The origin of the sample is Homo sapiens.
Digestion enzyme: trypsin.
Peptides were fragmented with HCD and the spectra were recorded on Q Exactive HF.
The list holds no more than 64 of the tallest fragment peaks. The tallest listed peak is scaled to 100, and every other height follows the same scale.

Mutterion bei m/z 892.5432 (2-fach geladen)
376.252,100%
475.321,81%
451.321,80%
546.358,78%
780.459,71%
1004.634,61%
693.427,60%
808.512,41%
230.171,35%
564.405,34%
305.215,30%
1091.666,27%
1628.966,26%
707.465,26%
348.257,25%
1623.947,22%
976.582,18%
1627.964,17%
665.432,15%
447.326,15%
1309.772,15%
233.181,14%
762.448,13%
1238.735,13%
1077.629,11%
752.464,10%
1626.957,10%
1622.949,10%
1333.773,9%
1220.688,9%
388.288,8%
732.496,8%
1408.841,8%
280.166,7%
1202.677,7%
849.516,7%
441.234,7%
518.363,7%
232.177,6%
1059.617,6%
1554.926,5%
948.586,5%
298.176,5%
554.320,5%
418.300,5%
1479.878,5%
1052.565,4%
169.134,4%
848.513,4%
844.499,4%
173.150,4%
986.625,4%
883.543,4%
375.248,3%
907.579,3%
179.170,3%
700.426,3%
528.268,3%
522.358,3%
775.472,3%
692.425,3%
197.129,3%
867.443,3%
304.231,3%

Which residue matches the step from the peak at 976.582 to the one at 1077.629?
The gap comes to 101.047. The residue that fits is threonine (T), residue mass 101.048.

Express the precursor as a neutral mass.
1783.072 Da. Working: subtract the proton mass 1.00728 from the m/z, then multiply by 2.

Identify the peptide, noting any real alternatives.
{"[TMTpro]-AVAFSPVTE[Methyl]LK[TMTpro]": "high, 90%"}

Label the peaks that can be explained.
169.134 = internal PV-28; 197.129 = internal PV; 280.166 = internal PVT-18; 298.176 = internal PVT; 305.215 = tag ion; 348.257 = a1; 376.252 = b1; 441.234 = internal PVTE[Methyl]; 447.326 = a2; 451.321 = y1; 475.321 = b2; 518.363 = a3; 546.358 = b3; 554.320 = internal PVTE[Methyl]L; 564.405 = y2; 665.432 = a4; 693.427 = b4; 707.465 = y3; 752.464 = a5; 762.448 = b5-18; 780.459 = b5; 808.512 = y4; 883.543 = p-18(2+); 907.579 = y5; 948.586 = a7; 976.582 = b7; 986.625 = y6-18; 1004.634 = y6; 1059.617 = b8-18; 1077.629 = b8; 1091.666 = y7; 1202.677 = b9-18; 1220.688 = b9; 1238.735 = y8; 1309.772 = y9; 1333.773 = b10; 1408.841 = y10

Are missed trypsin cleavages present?
There are none.

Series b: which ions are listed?
b1, b2, b3, b4, b5, b7, b8, b9 and b10.